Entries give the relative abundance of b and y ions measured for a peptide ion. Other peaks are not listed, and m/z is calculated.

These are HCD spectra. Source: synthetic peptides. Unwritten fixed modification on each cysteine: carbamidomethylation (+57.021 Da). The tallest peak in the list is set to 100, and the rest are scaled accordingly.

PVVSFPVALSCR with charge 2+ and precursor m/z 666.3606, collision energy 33
```
175.119	8.3 = y1
197.128	67.3 = b2
296.197	19.8 = b3
335.150	1.0 = y2
383.229	14.5 = b4
401.716	5.7 = y7^2
422.182	3.0 = y3
475.250	2.2 = y8^2
530.297	3.5 = b5
535.266	3.1 = y4
606.303	7.5 = y5
705.371	5.1 = y6
802.424	100.0 = y7
949.492	16.9 = y8
1036.524	41.4 = y9
1135.593	41.7 = y10
1234.661	3.8 = y11
```

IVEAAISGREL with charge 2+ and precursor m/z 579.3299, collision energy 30
```
132.102	1.3 = y1
213.160	55.3 = b2
337.695	2.1 = y6^2
342.202	21.2 = b3
413.239	12.8 = b4
417.246	1.5 = y3
449.261	0.8 = b9^2
473.254	1.8 = y9^2
474.267	25.2 = y4
484.277	17.8 = b5
522.788	1.2 = y10^2
561.299	68.3 = y5
597.361	2.9 = b6
674.383	56.6 = y6
684.393	1.1 = b7
745.420	49.4 = y7
816.457	51.1 = y8
897.515	1.5 = b9
945.500	100.0 = y9
1026.558	1.3 = b10
1044.568	11.1 = y10
```

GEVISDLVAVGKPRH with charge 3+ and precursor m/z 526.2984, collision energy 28
```
156.077	14.8 = y1
187.071	52.1 = b2
269.166	1.7 = y4^2
286.140	35.4 = b3
297.677	0.4 = y5^2
312.178	0.3 = y2
347.211	0.8 = y6^2
382.730	3.3 = y7^2
399.224	4.1 = b4
409.231	9.3 = y3
432.264	4.4 = y8^2
486.256	4.9 = b5
488.806	6.2 = y9^2
537.326	2.7 = y4
546.320	12.4 = y10^2
589.836	100.0 = y11^2
594.347	13.7 = y5
646.378	75.5 = y12^2
693.415	4.9 = y6
695.912	38.7 = y13^2
764.453	9.1 = y7
863.521	2.5 = y8
976.605	0.3 = y9
1091.632	0.4 = y10
1178.664	0.9 = y11
```